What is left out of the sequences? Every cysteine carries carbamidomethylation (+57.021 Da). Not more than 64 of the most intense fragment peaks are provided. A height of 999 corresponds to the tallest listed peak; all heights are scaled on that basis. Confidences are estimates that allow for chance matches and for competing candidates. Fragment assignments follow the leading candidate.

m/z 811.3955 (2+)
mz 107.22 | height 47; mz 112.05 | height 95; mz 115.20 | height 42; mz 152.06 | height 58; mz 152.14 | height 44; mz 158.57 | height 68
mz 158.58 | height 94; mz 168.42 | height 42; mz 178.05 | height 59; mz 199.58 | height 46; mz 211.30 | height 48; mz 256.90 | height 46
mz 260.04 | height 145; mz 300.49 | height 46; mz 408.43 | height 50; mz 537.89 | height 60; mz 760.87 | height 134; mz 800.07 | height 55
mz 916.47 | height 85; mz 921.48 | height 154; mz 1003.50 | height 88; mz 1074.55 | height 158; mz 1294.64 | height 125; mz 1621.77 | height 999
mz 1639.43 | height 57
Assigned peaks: 916.47 is y10; 1003.50 is y11 +S; 1074.55 is y12 +A; 1294.64 is y14 +GY; 760.87 is y16^2+ +PE; 1621.77 is parent
Shortlist:
  TPEGYASGSLGPTTAGR - fairly high, 90%
Modified residues: none
Molecular formula: C68H108N20O26
Intensity explained: 56%
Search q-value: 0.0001
Species: Escherichia coli
Precursor neutral mass: 1620.776 Da
Order not shown by the fragments: P2-E3, G4-Y5, G8-R17

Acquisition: The sample was sourced from Escherichia coli. Conditions of this sample: strain: chi1488 (minicell-producing); material: minicells (cell poles); extract: anti-GFP pull-down of MS2-GFP-bound RNA, on-bead tryptic digest. Proteolytic enzyme: trypsin. The instrument in this experiment was Q Exactive Plus. Note that fragments of known charge are reported as if singly charged.